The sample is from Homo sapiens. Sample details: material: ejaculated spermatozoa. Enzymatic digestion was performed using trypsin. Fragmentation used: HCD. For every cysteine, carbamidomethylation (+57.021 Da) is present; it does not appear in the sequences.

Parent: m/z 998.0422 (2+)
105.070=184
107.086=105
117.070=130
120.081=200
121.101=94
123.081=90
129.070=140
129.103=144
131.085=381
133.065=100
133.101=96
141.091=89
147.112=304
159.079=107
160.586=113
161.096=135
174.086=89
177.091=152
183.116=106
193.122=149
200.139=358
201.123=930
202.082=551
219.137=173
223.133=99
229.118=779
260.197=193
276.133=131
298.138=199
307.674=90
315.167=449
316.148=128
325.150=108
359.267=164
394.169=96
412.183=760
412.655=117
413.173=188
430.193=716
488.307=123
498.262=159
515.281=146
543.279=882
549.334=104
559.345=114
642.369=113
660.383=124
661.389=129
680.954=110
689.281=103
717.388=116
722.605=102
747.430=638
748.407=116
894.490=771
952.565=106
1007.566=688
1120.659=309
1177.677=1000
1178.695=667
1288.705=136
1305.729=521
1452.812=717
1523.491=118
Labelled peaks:
y1 147.112
y2 260.197
y3 359.267
y4 488.307
y5 559.345
y6 660.383
y7 747.430
y8 894.490
y9 1007.566
y10 1120.659
y11 1177.677
y12 1305.729
y13 1452.812
b2 229.118
b3 316.148
b4 430.193
b5 543.279
y1-H2O 129.103
y12-NH3 1288.705
b3-H2O 298.138
b4-H2O 412.183
b4-NH3 413.173
a2 201.123
a5 515.281
internal SN-CO 174.086
internal SN 202.082
internal FQ 276.133
internal LSN 315.167
immonium F 120.081
Peptide candidates:
#1 DLSNIFQGLLFSTAEVLK, near certain, 99%
PTMs: none; Precursor error: -1.3 ppm; Intensity explained: 70%; Backbone bonds with an ion: 16 of 17; From protein: Dynein axonemal heavy chain 17 (DNAH17, Q9UFH2); Position in protein: 2658-2675; Neutral mass: 1994.070 Da